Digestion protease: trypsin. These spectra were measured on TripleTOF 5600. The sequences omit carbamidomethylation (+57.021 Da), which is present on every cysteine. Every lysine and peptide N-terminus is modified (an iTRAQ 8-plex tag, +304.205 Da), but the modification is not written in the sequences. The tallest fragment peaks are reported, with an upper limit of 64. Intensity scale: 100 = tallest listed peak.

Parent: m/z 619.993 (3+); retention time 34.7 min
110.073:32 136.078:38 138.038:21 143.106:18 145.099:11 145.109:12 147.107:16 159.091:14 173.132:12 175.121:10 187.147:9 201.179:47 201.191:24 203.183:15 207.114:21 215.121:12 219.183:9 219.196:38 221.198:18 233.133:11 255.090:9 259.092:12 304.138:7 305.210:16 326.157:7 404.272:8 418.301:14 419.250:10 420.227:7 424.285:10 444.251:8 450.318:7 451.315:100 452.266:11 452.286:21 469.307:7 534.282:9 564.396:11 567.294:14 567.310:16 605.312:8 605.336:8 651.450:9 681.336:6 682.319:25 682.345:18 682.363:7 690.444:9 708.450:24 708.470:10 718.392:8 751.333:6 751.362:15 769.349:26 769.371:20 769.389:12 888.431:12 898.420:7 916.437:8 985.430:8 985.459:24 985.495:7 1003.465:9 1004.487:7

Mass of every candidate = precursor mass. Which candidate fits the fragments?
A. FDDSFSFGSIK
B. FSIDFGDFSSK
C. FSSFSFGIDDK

Selected: A, FDDSFSFGSIK.

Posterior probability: 0.99
Explained peaks:
- 424.285: a1+
- 451.315: y1+
- 452.286: b1+
- 564.396: y2+
- 567.310: b2+
- 682.345: b3+
- 690.444: y4-H2O+
- 708.450: y4+
- 751.362: b4-H2O+
- 769.371: b4+
- 898.420: b5-H2O+
- 916.437: b5+
- 985.459: b6-H2O+
- 1003.465: b6+